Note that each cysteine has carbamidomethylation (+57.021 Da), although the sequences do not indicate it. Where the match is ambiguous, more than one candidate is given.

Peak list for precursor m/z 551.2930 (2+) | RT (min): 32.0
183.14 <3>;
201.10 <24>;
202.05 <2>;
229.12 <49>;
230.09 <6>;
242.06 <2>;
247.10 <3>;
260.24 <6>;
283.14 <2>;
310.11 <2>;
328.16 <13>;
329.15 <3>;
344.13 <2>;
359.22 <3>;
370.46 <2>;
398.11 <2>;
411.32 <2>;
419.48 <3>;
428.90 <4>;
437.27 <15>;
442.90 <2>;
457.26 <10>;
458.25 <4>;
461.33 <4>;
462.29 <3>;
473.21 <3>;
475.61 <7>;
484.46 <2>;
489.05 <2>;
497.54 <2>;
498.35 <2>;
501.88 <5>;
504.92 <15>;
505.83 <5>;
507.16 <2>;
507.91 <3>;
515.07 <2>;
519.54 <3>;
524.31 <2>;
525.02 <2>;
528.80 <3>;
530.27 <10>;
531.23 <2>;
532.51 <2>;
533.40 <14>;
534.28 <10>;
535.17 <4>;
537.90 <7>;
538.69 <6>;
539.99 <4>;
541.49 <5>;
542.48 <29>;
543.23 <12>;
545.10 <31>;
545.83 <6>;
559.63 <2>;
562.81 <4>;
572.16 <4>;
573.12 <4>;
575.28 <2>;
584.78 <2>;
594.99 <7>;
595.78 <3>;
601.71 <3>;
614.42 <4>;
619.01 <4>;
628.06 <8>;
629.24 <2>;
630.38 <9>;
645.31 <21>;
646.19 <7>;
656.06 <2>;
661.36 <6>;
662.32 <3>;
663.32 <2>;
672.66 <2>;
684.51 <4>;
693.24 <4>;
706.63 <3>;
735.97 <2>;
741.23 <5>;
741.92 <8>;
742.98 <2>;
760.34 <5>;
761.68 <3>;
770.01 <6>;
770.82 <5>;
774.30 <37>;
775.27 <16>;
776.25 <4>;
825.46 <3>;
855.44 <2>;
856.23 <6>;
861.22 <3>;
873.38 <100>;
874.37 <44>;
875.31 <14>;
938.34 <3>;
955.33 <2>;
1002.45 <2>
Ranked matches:
1. VEVEDGNVLK [0.99]
Mods: none; Intensity explained: 53%; Backbone bonds with an ion: 8 of 9; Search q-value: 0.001; Measured neutral mass: 1100.571 Da
Fragment assignments: 201.10 -> a2, 229.12 -> b2, 260.24 -> y2, 310.11 -> b3-H2O, 328.16 -> b3, 359.22 -> y3, 437.27 -> y8²⁺, 457.26 -> b4, 458.25 -> b4+i, 473.21 -> y4, 530.27 -> y5, 531.23 -> y5+i, 542.48 -> precursor-H2O²⁺, 572.16 -> b5, 645.31 -> y6, 646.19 -> y6+i, 774.30 -> y7, 775.27 -> y7+i, 855.44 -> y8-H2O, 873.38 -> y8, 874.37 -> y8+i, 1002.45 -> y9

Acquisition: For digestion, trypsin was used. Which fragmentation method? CID. Fragment masses are of low resolution, good to about 0.5 m/z.